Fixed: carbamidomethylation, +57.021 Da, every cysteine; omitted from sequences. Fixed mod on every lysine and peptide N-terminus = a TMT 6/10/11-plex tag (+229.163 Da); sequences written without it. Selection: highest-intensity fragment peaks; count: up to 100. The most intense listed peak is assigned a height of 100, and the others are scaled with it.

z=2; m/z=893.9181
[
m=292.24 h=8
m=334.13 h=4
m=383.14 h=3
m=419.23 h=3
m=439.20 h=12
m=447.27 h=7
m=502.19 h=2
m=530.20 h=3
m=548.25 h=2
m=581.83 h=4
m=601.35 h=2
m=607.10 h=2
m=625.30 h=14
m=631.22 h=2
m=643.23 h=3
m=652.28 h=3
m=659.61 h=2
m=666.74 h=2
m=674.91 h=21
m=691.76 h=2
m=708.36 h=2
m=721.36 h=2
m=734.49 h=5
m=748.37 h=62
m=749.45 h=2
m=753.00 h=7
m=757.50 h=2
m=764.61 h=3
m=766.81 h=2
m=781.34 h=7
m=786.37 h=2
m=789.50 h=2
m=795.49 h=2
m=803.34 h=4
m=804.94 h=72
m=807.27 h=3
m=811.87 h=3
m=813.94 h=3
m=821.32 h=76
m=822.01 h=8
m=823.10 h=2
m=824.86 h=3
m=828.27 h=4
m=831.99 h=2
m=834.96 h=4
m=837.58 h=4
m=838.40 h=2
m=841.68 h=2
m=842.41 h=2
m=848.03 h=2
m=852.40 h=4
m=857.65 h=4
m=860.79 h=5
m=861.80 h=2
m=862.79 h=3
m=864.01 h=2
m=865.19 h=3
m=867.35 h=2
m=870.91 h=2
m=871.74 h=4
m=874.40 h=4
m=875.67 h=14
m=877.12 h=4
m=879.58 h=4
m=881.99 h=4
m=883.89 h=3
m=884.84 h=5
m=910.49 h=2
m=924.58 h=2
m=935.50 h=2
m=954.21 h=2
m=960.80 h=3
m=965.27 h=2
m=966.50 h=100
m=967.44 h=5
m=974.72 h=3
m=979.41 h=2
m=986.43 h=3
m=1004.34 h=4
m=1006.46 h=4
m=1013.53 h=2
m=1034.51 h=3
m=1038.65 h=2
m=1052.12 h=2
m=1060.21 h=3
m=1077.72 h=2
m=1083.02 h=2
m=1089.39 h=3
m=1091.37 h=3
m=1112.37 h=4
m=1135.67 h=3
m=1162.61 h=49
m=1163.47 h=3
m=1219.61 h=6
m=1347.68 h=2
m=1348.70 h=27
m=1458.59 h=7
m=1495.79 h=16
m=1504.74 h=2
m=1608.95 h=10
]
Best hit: VCYEGQPVGEFIC (confidence 99%)
Modifications: only the fixed ones
Calculated monoisotopic mass: 1785.8269 Da
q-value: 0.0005
Measured neutral mass: 1785.822 Da
Explained peaks: y2 (292.24), y3 (439.20), y5 (625.30), b3 (652.28), b4 (781.34), y7-H2O (803.34), y7 (821.32), b6 (966.50), b6 13C (967.44), y9 (1006.46), y10 (1135.67), b8 (1162.61), b8 13C (1163.47), b9 (1219.61), b10 (1348.70), y12 (1458.59), b11 (1495.79), b12 (1608.95)

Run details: The sample is from Rattus norvegicus. Conditions of this sample: strain: Han Wistar (RjHan:WI); time: 12 weeks on diet; diet: CDAA and CSAA animals mixed in one TMT plex. Protease: trypsin. Acquisition details: instrument Orbitrap Fusion Lumos, fragmentation CID. The fragment scans are low resolution (about ±0.5 m/z).